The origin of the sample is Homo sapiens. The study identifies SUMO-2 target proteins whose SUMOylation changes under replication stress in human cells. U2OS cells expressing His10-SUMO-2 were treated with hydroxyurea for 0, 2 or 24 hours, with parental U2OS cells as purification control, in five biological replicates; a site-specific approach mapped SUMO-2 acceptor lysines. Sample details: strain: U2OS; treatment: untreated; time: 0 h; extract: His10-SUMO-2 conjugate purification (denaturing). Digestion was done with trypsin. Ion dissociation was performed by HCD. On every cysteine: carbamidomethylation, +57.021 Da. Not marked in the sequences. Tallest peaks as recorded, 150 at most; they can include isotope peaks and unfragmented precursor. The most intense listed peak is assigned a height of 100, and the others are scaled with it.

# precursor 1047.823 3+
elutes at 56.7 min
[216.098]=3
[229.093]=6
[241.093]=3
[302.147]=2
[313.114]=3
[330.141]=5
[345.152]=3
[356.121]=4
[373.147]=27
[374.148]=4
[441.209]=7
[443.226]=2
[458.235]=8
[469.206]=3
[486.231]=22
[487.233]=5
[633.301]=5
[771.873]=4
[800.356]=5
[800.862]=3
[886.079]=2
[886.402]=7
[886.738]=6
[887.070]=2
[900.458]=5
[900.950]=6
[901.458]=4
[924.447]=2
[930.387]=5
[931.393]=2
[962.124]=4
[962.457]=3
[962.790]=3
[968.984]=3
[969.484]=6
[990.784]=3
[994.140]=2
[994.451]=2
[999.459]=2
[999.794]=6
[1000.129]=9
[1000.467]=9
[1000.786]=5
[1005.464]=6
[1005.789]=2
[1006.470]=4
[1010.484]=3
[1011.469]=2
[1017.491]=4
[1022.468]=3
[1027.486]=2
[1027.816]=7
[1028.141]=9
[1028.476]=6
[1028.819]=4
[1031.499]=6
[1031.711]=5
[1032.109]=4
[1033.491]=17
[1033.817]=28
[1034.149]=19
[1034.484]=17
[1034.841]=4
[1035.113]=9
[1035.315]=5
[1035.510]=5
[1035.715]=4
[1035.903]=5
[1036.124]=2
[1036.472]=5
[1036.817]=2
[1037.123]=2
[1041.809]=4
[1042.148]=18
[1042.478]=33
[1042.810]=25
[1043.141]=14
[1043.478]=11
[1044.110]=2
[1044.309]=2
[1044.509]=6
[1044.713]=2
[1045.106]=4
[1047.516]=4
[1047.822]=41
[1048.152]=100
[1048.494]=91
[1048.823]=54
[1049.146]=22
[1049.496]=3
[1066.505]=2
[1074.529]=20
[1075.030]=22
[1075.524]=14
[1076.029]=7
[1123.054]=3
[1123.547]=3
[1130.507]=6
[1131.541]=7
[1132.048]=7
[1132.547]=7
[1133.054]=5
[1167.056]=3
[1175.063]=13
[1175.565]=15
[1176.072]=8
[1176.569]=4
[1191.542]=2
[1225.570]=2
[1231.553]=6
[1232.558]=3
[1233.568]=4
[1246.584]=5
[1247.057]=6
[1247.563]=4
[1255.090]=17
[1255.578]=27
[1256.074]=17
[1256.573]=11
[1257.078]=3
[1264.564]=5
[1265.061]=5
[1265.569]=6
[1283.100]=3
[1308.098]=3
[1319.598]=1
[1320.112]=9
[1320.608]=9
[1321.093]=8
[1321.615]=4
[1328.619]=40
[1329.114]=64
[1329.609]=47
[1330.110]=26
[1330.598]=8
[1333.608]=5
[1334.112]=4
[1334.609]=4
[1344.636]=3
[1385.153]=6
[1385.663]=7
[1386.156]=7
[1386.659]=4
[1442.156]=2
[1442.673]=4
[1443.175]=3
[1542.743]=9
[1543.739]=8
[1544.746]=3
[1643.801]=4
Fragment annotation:
- 1048.152: parent(3+) iso1
- 1048.494: parent(3+) iso2
- 1329.114: y22(2+) iso1
- 1048.823: parent(3+) iso3
- 1329.609: y22(2+) iso2
- 1047.822: parent(3+)
- 1328.619: y22(2+)
- 1042.478: parent-NH3(3+) iso1
- 373.147: b3
- 1330.110: y22(2+) iso3
- 1042.810: parent-NH3(3+) iso2
- 1075.030: y18(2+) iso1
- 486.231: b4
- 1074.529: y18(2+)
- 1042.148: parent-NH3(3+)
- 1255.090: y21(2+)
- 1175.565: y20(2+) iso1
- 1043.141: parent-NH3(3+) iso3
- 1075.524: y18(2+) iso2
- 1175.063: y20(2+)
- 1000.467: y25(3+) iso2
- 1542.743: y13
- 1000.129: y25(3+) iso1
- 1320.608: y22-NH3(2+) iso1
- 1320.112: y22-NH3(2+)
- 1176.072: y20(2+) iso2
- 1543.739: y13 iso1
- 458.235: a4
- 1132.547: y19(2+) iso2
- 1386.156: y23(2+) iso2
- 1131.541: y19(2+)
- 1385.663: y23(2+) iso1
- 1132.048: y19(2+) iso1
- 1076.029: y18(2+) iso3
- 969.484: y16(2+) iso1
- 229.093: NN internal
- 1130.507: y9
- 1231.553: y10
- 1385.153: y23(2+)
- 999.794: y25(3+)
- 930.387: y7
- 1246.584: y21-NH3(2+)
- 633.301: b5
- 900.458: y15(2+)
- 1133.054: y19(2+) iso3
- 800.356: b13(2+)
- 487.233: b4 iso1
- 1643.801: y14
- 1233.568: y10 iso2
- 1041.809: parent-H2O(3+)
- 1017.491: y17-NH3(2+)
- 356.121: b3-NH3
- 1176.569: y20(2+) iso3
- 374.148: b3 iso1
- 1386.659: y23(2+) iso3
- 771.873: y13(2+)
- 968.984: y16(2+)
- 1544.746: y13 iso2
- 1123.054: y19-NH3(2+)
- 1344.636: y11
- 469.206: b4-NH3
- 1232.558: y10 iso1
- 241.093: b2-H2O
- 800.862: b13(2+) iso1
- 345.152: a3
- 1123.547: y19-NH3(2+) iso1
- 931.393: y7 iso1
- 1442.156: y24(2+)
- 1319.598: y22-H2O(2+)
Possible identities: {"(+43.01)-TNNIFCSNPNHRTPTLTSIYCRGCSK": "almost certain"}
Modifications: carbamylation on the N-terminus
Bonds covered: 16 of 25
Protein match: Protein PML (PML, P29590)
Residues: 184-209
Residues whose order the peaks leave open: P9-N10, P14-T15, S18-I19, Y20-K26